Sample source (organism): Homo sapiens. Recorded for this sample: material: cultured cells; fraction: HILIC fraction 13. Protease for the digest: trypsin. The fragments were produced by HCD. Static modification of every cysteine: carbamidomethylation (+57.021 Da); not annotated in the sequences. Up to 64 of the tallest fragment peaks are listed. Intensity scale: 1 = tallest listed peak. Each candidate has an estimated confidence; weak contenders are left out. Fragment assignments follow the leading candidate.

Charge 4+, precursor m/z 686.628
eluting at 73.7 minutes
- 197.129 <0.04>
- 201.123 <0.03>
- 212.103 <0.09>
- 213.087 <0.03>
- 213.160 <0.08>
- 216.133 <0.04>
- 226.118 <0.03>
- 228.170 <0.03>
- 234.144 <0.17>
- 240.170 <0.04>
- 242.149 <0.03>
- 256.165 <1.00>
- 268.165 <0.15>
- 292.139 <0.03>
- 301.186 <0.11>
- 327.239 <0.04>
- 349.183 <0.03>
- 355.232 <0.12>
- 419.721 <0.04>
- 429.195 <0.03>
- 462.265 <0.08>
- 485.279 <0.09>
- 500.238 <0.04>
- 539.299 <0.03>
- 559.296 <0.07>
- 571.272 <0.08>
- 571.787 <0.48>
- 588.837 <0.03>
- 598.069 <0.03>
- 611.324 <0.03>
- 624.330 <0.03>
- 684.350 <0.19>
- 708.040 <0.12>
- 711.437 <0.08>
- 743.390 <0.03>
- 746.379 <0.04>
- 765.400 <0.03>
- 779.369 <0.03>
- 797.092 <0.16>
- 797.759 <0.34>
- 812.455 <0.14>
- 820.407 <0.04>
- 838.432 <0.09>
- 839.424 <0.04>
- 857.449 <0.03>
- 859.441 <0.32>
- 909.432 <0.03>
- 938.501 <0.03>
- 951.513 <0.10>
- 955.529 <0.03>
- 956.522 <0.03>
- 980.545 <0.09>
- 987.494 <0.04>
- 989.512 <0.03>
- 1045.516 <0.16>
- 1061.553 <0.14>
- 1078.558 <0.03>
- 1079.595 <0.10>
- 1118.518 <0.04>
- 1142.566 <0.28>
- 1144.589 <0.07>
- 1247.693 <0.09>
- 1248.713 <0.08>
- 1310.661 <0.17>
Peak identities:
m/z 234.144: y2
m/z 820.407: y7
m/z 1045.516: y9
m/z 1142.566: y10
m/z 571.787: y10^2
m/z 1310.661: y12
m/z 1061.553: y20^2
m/z 708.040: y20^3
m/z 797.092: y23^3
m/z 598.069: y23^4
m/z 256.165: b2
m/z 355.232: b3
m/z 216.133: y2-H2O
m/z 228.170: a2
m/z 327.239: a3
m/z 197.129: VP internal
m/z 213.160: LV internal
m/z 226.118: PQ internal
m/z 268.165: PGI internal
m/z 292.139: PGH internal
m/z 500.238: PGHHA internal
m/z 559.296: PGIPGH internal
m/z 571.272: PGHHAA internal
Candidates:
* (carb)-VLVPGIPGHHAAIKPAPPQTEQVESK (very likely, 90%)
Elemental formula: C123H199N35O36
Theoretical neutral mass: 2742.4817 Da
Matched intensity: 55%
Protein: WD repeat-containing protein 43 (WDR43, Q15061)
Species: Homo sapiens
Precursor neutral mass: 2742.483 Da